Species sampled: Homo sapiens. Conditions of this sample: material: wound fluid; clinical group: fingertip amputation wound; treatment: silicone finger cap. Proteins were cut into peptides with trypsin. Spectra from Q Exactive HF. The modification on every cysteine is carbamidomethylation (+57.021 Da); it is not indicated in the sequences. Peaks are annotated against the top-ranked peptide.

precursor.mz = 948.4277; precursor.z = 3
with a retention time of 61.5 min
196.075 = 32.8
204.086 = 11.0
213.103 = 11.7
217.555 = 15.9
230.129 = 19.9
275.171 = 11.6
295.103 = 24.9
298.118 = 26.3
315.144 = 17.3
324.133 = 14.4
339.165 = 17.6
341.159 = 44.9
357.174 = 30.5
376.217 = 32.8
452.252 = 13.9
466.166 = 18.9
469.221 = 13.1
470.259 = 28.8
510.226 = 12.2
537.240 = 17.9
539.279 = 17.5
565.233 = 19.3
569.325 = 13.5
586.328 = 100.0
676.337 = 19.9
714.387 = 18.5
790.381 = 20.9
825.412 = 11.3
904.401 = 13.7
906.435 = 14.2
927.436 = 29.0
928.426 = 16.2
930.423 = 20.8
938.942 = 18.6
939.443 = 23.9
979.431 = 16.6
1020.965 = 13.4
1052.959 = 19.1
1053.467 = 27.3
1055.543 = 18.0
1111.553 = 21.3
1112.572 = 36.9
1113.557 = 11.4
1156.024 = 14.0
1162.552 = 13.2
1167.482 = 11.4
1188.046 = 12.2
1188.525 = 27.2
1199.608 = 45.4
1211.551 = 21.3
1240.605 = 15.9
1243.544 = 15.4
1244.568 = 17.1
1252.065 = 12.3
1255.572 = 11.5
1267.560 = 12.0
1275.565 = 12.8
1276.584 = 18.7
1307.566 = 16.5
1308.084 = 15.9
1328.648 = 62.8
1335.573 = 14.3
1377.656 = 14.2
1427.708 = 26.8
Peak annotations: y2 +QK = 275.171, y3 +T = 376.217, y4 +Y = 539.279, y5 +H = 676.337, y6 +N = 790.381, y7 +H = 927.436, y9 +AL = 1111.553, y10 +E = 1240.605, y11 +H = 1377.656, y16(2+) = 979.431, y17(2+) +F = 1052.959, y20(2+) +GNV = 1188.046, y21(2+) +Q = 1252.065, b1 +[+26.0157]-W = 213.103, b2 +Q = 341.159, b3 +Q = 469.221, y17-64(2+) = 1020.965, y21-17(2+) = 1243.544, y22-17(2+) = 1307.566, b2-17 = 324.133, y17(2+) isotope = 1053.467
Assignment: [+26.0157]-WQQGNVFSCSVM[+15.9949]HEALHNHYTQK
ID confidence: more likely than not
Next best: none found